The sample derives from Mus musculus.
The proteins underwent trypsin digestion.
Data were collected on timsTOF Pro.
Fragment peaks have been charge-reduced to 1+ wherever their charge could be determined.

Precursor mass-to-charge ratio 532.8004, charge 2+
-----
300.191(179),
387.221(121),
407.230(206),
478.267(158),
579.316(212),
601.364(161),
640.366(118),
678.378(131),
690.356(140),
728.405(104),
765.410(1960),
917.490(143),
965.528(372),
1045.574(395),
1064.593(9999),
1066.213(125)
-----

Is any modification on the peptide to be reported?
Yes: lactylation on K2.

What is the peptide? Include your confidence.
VK(lac)SVTAPYK, good, 90%

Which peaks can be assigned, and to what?
parent at 1064.593; y7 at 765.410; y8 at 965.528; y5 at 579.316; y3 at 407.230; b2 at 300.191; y4 at 478.267; y6 at 678.378; b3 at 387.221; b6-H2O at 640.366